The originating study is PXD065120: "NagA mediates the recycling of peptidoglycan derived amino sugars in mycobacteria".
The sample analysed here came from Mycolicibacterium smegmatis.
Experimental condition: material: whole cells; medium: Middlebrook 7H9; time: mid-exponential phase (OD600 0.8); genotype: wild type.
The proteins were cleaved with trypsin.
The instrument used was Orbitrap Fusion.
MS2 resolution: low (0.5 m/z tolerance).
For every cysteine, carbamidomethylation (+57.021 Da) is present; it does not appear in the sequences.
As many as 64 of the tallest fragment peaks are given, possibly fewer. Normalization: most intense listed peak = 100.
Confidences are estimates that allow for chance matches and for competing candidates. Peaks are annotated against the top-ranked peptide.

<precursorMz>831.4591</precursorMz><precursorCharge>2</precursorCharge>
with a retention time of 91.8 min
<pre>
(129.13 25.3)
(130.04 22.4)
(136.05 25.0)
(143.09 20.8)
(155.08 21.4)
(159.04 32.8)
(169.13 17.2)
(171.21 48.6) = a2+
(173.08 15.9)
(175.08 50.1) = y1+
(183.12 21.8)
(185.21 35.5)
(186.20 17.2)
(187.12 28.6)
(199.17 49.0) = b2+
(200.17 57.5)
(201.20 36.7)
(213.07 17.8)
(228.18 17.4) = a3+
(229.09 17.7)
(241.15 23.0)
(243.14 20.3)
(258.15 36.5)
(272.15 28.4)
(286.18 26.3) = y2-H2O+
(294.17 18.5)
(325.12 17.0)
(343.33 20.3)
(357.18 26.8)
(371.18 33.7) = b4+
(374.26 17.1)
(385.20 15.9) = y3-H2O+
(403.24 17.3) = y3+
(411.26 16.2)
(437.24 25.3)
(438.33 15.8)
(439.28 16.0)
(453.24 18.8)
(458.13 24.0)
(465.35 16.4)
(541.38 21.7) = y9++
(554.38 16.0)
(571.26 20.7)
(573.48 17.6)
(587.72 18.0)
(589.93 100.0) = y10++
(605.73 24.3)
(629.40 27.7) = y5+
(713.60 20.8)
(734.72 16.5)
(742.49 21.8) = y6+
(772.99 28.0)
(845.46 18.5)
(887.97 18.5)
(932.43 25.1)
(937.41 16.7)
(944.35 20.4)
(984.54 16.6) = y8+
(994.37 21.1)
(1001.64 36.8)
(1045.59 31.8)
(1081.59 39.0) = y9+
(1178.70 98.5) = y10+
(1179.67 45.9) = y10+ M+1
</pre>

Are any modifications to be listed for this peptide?
No, nothing to report.

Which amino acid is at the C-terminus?
R (arginine).

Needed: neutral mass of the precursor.
(m/z − 1.00728) × 2 = 1660.904 Da.

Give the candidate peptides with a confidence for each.
#1 VVGDLPPLELPEVER (prob. 99%)

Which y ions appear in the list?
y1, y3, y5, y6, y8, y9 and y10.

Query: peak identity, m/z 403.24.
That's y3+ at m/z 403.24, in other words the last 3 residues (VER), charge 1+.

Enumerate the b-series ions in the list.
b2 and b4.